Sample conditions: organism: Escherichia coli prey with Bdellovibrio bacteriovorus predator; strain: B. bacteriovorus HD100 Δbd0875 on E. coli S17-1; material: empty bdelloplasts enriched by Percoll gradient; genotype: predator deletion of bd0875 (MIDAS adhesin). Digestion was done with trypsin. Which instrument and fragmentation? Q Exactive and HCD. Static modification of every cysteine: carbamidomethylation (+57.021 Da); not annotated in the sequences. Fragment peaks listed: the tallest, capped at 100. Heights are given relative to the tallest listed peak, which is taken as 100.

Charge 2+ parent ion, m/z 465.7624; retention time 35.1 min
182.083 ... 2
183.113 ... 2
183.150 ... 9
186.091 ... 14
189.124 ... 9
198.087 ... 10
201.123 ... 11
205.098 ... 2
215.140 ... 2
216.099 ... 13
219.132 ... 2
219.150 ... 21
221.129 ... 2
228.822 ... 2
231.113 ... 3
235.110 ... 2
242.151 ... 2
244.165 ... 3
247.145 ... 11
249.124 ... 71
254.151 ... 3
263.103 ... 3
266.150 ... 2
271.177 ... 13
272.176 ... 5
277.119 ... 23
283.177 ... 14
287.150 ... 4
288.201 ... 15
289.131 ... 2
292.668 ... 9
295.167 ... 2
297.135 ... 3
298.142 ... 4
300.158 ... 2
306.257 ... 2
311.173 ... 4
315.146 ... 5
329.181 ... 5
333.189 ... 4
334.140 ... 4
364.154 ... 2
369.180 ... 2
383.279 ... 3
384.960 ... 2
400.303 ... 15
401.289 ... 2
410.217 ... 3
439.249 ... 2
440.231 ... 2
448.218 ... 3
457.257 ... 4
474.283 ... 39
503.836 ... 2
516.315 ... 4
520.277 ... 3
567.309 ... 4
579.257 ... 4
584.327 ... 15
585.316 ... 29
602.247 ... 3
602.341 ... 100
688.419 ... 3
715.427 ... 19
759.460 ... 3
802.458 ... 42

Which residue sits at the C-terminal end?
Arginine [R].

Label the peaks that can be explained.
{"SI-H2O internal": 183.113, "b3-H2O": 198.087, "SI internal": 201.123, "b3": 216.099, "IQ internal": 242.151, "y2-NH3": 271.177, "QW-CO internal": 287.150, "y2": 288.201, "b4-H2O": 311.173, "QW internal": 315.146, "b4": 329.181, "y3": 474.283, "y4-H2O": 584.327, "y4-NH3": 585.316, "y4": 602.341, "y5": 715.427, "y6": 802.458}

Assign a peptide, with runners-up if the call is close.
- GASIQWLR (0.99)

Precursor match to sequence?
The error is +2.1 ppm relative to the theoretical m/z of 465.7614.

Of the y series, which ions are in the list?
y2, y3, y4, y5 and y6.

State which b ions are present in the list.
b3 and b4.